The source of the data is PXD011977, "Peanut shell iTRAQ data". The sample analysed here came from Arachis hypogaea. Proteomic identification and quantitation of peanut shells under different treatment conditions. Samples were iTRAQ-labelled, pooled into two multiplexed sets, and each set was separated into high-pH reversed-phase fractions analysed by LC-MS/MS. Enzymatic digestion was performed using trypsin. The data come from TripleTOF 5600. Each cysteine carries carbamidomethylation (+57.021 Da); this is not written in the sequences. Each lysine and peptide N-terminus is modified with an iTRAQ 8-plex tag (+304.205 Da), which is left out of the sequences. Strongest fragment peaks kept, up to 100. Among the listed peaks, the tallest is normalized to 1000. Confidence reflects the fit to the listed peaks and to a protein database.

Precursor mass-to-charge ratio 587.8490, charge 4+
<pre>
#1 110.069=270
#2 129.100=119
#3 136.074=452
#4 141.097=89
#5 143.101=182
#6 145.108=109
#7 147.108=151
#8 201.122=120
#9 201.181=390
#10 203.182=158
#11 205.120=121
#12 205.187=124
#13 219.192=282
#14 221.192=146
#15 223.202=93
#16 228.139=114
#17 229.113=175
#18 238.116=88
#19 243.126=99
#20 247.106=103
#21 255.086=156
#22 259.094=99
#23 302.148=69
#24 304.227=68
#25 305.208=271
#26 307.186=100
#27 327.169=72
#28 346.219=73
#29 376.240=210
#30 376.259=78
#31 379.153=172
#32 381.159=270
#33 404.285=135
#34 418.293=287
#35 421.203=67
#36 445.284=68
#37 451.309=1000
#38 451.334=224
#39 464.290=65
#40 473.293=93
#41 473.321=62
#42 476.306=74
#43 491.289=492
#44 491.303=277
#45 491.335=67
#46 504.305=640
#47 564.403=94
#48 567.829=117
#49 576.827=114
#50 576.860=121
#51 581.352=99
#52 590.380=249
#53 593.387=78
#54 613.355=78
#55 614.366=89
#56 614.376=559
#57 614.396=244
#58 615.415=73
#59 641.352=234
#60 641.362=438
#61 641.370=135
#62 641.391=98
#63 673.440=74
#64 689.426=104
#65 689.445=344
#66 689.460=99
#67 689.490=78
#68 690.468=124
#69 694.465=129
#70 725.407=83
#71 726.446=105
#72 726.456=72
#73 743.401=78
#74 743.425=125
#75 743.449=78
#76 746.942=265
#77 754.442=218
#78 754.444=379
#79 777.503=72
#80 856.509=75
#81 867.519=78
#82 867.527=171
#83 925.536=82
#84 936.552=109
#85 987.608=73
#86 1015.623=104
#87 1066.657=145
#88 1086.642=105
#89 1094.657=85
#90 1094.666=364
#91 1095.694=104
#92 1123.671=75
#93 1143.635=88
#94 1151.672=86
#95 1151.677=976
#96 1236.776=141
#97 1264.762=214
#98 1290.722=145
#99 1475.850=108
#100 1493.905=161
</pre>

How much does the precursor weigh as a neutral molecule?
2347.367 Da, i.e. (m/z − 1.00728) × 4.

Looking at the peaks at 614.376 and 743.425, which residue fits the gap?
A difference of 129.049 is observed; it matches glutamate (E), residue mass 129.043.

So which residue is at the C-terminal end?
Lysine, i.e. K.

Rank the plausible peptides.
AQHLLNLGILDIEYK (0.99)

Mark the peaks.
* 451.309 = y1
* 1151.677 = b8
* 504.305 = b2
* 614.376 = y2
* 491.289 = b6++
* 136.074 = imm(Y)
* 754.444 = b4
* 1094.666 = b7
* 110.069 = imm(H)
* 746.942 = b11++
* 1264.762 = b9
* 867.527 = b5
* 1066.657 = a7
* 641.370 = b3
* 743.425 = y3
* 567.829 = b8-NH3++
* 1475.850 = b11-NH3
* 689.426 = b10++
* 725.407 = y3-H2O
* 856.509 = y4
* 476.306 = a2
* 726.456 = a4

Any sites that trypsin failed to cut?
No site was missed.

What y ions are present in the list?
y1, y2, y3 and y4.